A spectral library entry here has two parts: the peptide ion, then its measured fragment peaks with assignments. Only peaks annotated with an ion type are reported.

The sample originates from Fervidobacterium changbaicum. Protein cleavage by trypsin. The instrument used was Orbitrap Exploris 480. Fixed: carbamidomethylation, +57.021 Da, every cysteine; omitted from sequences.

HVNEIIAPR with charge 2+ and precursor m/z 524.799
158.092 4 y1-NH3
175.119 21 y1
209.140 84 a2
237.135 46 b2
244.095 3 internal NE
255.146 8 y2-NH3
272.171 5 y2
326.182 5 y3-NH3
333.167 7 b3-H2O
343.210 4 y3
456.293 8 y4
480.219 4 b4
515.797 4 precursor-H2O++
569.377 12 y5
593.307 4 b5
698.420 10 y6
795.441 4 y7-NH3
812.462 100 y7
911.527 39 y8
Probability correct: 0.99

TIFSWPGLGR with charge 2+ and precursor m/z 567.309
120.081 34 F immonium
155.081 2 internal PG
159.091 21 W immonium
175.119 4 y1
187.144 100 a2
197.128 2 b2-H2O
207.112 3 internal FS-CO
215.139 28 b2
232.140 2 y2
233.166 2 internal IF-CO
235.108 3 internal FS
250.154 2 y5++
261.161 2 internal IF
268.163 1 internal PGL
325.188 2 internal PGLG
334.680 4 y6-NH3++
343.194 3 y6++
362.207 2 b3
402.246 4 y4
431.228 3 b4-H2O
449.237 2 b4
482.274 7 y5-NH3
499.298 54 y5
668.350 1 y6-NH3
685.376 14 y6
772.409 29 y7
901.469 3 y8-H2O
919.477 68 y8
Probability correct: 0.99

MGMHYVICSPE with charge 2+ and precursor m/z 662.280
133.043 5 C(cam) immonium
136.075 5 Y immonium
148.060 2 y1
157.097 4 internal SP-CO
185.092 7 internal SP
227.102 3 y2-H2O
245.113 100 y2
263.140 2 internal YV
301.130 4 internal HY
332.144 11 y3
400.199 2 internal HYV
429.173 5 a4
457.164 7 b4
620.227 18 b5
691.306 7 a6
719.298 26 b6
804.387 4 a7
832.383 15 b7
992.410 6 b8
1061.430 4 b9-H2O
1079.446 4 b9
Probability correct: 0.99

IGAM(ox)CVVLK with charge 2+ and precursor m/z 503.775
129.103 100 y1-H2O
130.087 34 y1-NH3
133.043 18 C(cam) immonium
143.118 62 a2
147.113 73 y1
171.113 75 b2
242.150 23 b3
260.197 57 y2
359.266 16 y3
383.207 13 y6++
386.722 17 y7-CH4SO++
418.724 15 y7++
618.361 29 y5
765.399 20 y6
836.447 14 y7
893.465 83 y8
Probability correct: 0.99

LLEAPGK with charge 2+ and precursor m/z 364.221
129.102 42 y1-H2O
130.086 17 y1-NH3
147.113 25 y1
199.180 52 a2
204.133 16 y2
227.176 13 b2
283.177 8 y3-H2O
301.187 100 y3
356.215 10 b3
372.225 20 y4
483.255 11 y5-H2O
501.263 25 y5
614.358 15 y6
Probability correct: 0.99